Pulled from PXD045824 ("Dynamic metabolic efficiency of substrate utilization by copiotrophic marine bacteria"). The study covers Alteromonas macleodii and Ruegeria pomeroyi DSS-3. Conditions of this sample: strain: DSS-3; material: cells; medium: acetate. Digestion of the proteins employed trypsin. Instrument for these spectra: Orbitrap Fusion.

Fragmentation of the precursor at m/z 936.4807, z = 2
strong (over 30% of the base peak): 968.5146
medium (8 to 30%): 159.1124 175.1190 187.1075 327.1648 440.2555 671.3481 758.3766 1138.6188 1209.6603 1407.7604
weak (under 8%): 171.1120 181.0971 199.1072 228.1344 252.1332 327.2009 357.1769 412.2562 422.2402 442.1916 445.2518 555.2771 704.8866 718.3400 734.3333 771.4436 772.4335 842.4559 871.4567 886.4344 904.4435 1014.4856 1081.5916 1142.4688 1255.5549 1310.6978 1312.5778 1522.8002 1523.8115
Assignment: SVYDPTAGLPLSPEAQAR
Confidence: very high
Chemical formula: C82H130N22O28 | Monoisotopic mass: 1870.9425 Da | Explained intensity: 79% | Backbone bonds with an ion: 13 of 17 | Organism: Ruegeria pomeroyi | Precursor neutral mass: 1870.947 Da | Residues the ladder does not order: S1-V2, P13-E14, A15-A17
Annotation:
ion	m/z
a2	159.1124
GL internal	171.1120
y1	175.1190
PT-H2O internal	181.0971
b2	187.1075
PT internal	199.1072
PTAG internal	327.1648
y4	445.2518
y6	671.3481
b7	734.3333
y7	758.3766
y8	871.4567
b9-H2O	886.4344
b9	904.4435
y9	968.5146
y10	1081.5916
y11	1138.6188
y12	1209.6603
y13	1310.6978
y14	1407.7604
y15	1522.8002
y15 iso1	1523.8115